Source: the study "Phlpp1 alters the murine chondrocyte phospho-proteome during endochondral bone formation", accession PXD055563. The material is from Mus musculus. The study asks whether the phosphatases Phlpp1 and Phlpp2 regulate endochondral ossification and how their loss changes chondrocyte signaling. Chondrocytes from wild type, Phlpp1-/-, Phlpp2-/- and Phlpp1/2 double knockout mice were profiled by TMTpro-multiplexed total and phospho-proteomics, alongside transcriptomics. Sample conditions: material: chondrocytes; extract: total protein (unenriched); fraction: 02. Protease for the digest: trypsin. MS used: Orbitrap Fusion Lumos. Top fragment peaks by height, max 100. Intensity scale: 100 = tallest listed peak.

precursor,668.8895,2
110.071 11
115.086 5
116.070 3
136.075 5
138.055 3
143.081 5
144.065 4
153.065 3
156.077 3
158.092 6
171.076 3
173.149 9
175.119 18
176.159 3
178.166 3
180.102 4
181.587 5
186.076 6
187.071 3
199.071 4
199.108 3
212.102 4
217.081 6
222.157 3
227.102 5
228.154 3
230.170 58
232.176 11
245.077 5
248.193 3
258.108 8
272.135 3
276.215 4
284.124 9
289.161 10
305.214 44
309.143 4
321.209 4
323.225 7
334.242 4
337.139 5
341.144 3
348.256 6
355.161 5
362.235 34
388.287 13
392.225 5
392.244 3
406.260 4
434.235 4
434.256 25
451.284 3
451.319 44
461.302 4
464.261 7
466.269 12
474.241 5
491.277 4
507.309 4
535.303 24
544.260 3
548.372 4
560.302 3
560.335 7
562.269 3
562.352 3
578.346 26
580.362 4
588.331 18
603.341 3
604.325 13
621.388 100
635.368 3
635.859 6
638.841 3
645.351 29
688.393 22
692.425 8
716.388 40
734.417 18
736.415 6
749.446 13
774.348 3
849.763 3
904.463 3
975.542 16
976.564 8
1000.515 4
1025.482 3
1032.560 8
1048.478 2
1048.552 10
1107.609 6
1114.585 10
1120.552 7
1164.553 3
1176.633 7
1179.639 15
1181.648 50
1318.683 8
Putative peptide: [TMTpro]-GPEGAP[Oxidation]GK[TMTpro]
Match probability: 0.55
Measured neutral mass: 1335.764 Da
Labelled peaks: internal-EGA 258.108, internal-PEG 284.124, whole tag 305.214, a(1) 334.242, internal-PEGA 355.161, b(1) 362.235, y(1) 451.319, a(3) 560.335, b(3) 588.331, y(3) 621.388, b(4) 645.351, a(5) 688.393, y(4) 692.425, b(5) 716.388, y(5) 749.446, y(7) 975.542